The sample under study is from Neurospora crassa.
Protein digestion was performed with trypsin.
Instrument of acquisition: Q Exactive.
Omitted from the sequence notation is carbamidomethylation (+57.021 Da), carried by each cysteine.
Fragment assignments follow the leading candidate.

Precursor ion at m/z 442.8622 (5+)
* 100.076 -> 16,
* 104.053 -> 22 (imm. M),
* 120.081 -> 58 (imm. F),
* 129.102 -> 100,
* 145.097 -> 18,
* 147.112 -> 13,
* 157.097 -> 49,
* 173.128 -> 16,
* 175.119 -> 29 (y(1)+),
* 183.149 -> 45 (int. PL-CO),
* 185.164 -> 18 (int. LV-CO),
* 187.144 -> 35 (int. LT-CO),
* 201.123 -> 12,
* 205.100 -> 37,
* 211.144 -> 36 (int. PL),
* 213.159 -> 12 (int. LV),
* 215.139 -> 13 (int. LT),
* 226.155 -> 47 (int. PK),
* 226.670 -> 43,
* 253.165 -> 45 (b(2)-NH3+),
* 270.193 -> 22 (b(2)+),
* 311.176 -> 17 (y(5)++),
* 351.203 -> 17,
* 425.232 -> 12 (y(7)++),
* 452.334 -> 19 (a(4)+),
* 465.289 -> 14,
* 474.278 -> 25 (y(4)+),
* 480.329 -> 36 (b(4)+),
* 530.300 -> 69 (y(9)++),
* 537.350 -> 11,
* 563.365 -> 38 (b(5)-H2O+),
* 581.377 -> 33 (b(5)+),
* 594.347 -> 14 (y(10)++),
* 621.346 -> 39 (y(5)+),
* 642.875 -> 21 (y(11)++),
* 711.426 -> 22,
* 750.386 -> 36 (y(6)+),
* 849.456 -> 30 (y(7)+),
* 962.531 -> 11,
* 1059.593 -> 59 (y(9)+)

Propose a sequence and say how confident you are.
* LRPLTLTMPKPLVEFGNKR (prob. 0.99)

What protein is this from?
Mannose-1-phosphate guanyltransferase (mpg-1, Q7RVR8), residues 14 to 32.

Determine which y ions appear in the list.
y1, y4, y5, y6, y7, y9, y10 and y11.

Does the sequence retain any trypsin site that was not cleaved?
1 (after K18).